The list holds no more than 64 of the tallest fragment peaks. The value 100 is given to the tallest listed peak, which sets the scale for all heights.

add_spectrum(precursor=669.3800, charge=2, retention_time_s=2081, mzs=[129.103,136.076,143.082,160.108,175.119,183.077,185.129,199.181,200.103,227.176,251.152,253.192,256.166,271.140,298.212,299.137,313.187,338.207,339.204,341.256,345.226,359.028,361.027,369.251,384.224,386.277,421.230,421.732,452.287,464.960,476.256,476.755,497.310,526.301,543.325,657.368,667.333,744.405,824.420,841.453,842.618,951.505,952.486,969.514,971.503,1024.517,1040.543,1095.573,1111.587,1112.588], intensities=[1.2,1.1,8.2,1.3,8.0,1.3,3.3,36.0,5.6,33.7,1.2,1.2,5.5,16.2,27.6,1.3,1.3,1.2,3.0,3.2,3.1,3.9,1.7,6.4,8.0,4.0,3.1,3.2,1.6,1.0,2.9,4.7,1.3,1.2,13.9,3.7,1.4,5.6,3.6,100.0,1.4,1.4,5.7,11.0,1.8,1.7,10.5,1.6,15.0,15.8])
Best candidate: LIAAQPSNPTAVR
Confidence: confident, 99%
PTMs: none; Molecular formula: C58H100N18O18; Monoisotopic mass: 1336.7463 Da; Precursor error: -0.6 ppm; Explained intensity: 91%; Backbone bonds with an ion: 9 of 12; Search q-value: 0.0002; Source protein: Uncharacterized HTH-type transcriptional regulator Rv0023 (Rv0023, P9WMI3); Observed mass: 1336.745 Da; Order taken from the database: P9-T10, A11-V12
Annotated peaks:
841.453 → y8
199.181 → a2
227.176 → b2
298.212 → b3
271.140 → internal-AAQ
1112.588 → y11+i
1111.587 → y11
543.325 → y5
969.514 → y9
1040.543 → y10
143.082 → internal-AA
384.224 → internal-IAAQ
175.119 → y1
369.251 → b4
952.486 → y9-NH3
744.405 → y7
200.103 → internal-AQ
256.166 → internal-IAA
657.368 → y6
824.420 → y8-NH3
185.129 → internal-IA
341.256 → a4
421.732 → y8²⁺+i
345.226 → y3
421.230 → y8²⁺
476.256 → y9-H2O²⁺
951.505 → y9-H2O
497.310 → b5
299.137 → internal-PSN
526.301 → y5-NH3

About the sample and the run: Sample from Mycobacterium tuberculosis TBR27. Experimental condition: material: inner membrane domain fraction; medium: Middlebrook 7H9 with OADC. Protease for the digest: trypsin. For these measurements the instrument was Q Exactive.